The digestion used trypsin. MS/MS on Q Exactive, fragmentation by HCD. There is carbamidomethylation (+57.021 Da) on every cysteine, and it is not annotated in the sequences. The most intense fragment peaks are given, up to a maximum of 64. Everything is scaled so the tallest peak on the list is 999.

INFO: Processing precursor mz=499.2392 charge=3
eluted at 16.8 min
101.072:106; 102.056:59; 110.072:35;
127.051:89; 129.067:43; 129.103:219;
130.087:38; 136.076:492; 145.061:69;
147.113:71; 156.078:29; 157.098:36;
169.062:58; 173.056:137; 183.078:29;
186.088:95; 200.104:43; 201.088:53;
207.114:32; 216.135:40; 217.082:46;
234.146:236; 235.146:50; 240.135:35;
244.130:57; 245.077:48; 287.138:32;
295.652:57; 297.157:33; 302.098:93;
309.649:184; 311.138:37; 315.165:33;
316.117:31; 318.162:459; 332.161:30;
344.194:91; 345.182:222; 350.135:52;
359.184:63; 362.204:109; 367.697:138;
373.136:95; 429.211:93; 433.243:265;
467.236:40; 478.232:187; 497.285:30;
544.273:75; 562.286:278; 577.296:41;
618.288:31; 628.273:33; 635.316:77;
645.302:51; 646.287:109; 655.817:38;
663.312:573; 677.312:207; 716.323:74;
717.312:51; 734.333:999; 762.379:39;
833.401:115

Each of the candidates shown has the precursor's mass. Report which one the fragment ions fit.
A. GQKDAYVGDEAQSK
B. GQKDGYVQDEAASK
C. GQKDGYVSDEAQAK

(A)
b and y ions matched to peaks: 14 for A, 5 for B and 4 for C.

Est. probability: 0.99
Peak labels: 147.113: y1; 234.146: y2; 362.204: y3; 433.243: y4; 562.286: y5; 677.312: y6; 734.333: y7; 833.401: y8; 655.817: y12(2+); 186.088: b2; 429.211: b4; 663.312: b6; 332.161: b6(2+); 762.379: b7; 129.103: y1-18; 130.087: y1-17; 216.135: y2-18; 344.194: y3-18; 345.182: y3-17; 544.273: y5-18; 716.323: y7-18; 717.312: y7-17; 169.062: b2-17; 297.157: b3-17; 645.302: b6-18; 646.287: b6-17; 635.316: a6; 145.061: int. GD-28; 157.098: int. VG; 173.056: int. GD; 183.078: int. EA-18; 200.104: int. AQ; 201.088: int. EA; 217.082: int. DE-28; 244.130: int. KD; 245.077: int. DE; 287.138: int. AQS; 302.098: int. GDE; 315.165: int. KDA; 316.117: int. DEA; 350.135: int. DAY; 373.136: int. GDEA; 478.232: int. KDAY; 101.072: imm. Q; 102.056: imm. E; 136.076: imm. Y